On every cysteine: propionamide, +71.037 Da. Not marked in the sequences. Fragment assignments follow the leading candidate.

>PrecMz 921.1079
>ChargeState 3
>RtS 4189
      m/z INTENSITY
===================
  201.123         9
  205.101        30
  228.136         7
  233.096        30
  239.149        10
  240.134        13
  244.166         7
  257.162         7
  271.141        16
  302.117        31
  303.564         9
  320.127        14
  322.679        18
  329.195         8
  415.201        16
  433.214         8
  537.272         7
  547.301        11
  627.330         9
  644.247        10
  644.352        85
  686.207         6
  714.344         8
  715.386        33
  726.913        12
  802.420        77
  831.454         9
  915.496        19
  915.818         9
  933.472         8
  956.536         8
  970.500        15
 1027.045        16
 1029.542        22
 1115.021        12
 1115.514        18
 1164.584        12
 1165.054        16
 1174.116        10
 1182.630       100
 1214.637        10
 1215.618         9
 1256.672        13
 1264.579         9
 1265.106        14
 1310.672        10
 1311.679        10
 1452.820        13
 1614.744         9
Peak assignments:
internal SI 201.123
a2 205.101
internal NL 228.136
b2 233.096
b3-H2O 302.117
b3 320.127
y5^2+ 322.679
b4-H2O 415.201
b4 433.214
y4 547.301
y5-NH3 627.330
y5 644.352
y6 715.386
y7 802.420
y8 915.496
y9 1029.542
y20^2+ 1115.514
y21^2+ 1165.054
y11 1214.637
y23^2+ 1265.106
y15 1614.744
Leading candidate: TMSIVSYN[Deamidated]HLGNNDGQNLSAPPQFR
Estimated confidence: 55%
Other candidates: TMSIVSYNHLGNN[Deamidated]DGQNLSAPPQFR [15%]; TMSIVSYNHLGN[Deamidated]NDGQNLSAPPQFR [15%]; TMSIVSYNHLGNNDGQ[Deamidated]NLSAPPQFR [5%]
The doubt is over which residue is modified.
From protein: Inositol-3-phosphate synthase 1 (ISYNA1, Q2NL29)
Taxon: Bos taurus
Observed mass: 2760.302 Da

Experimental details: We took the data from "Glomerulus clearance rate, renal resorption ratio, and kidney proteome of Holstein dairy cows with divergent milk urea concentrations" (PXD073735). The sample comes from Bos taurus. Sample conditions: strain: German Holstein; material: kidney cortex and medulla; medium: total mixed ration, 15% crude protein. The proteins underwent trypsin digestion. The spectra were recorded on Q Exactive HF.